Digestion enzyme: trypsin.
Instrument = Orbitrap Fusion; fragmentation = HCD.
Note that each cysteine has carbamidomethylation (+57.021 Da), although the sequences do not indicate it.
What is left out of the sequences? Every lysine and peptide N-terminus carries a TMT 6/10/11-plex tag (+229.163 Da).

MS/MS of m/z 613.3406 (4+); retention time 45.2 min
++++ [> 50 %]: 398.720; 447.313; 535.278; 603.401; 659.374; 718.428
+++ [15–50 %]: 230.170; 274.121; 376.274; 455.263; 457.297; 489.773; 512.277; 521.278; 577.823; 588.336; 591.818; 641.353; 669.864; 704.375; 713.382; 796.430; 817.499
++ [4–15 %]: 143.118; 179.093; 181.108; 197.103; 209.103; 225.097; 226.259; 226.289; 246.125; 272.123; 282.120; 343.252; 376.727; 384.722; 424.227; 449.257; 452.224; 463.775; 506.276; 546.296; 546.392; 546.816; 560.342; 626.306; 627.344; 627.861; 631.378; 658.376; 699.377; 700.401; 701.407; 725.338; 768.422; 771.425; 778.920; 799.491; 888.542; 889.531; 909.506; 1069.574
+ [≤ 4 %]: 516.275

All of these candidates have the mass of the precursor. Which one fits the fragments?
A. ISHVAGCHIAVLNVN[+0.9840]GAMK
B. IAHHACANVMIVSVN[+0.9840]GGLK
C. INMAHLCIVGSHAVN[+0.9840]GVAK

C, i.e. INMAHLCIVGSHAVN[+0.9840]GVAK. The counts of b and y ions that match are 3 for A, 6 for B and 19 for C.

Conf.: secure, 99%
Fragment assignments: 181.11 is AH-CO internal, 197.10 is SH-CO internal, 209.10 is AH internal, 225.10 is SH internal, 230.17 is tag ion, 246.13 is LC-CO internal, 272.12 is VN[+0.9840]G internal, 274.12 is LC internal, 282.12 is GSH internal, 343.25 is b1, 376.27 is y1, 398.72 is b5 2+, 447.31 is y2, 455.26 is b6 2+, 457.30 is b2, 535.28 is b7 2+, 560.34 is a3, 588.34 is b3, 591.82 is b8 2+, 603.40 is y4, 631.38 is a4, 641.35 is b9 2+, 659.37 is b4, 669.86 is b10 2+, 701.41 is y5-NH3, 704.38 is b11-H2O 2+, 713.38 is b11 2+, 718.43 is y5, 771.43 is y13 2+, 796.43 is b5, 817.50 is y6, 888.54 is y7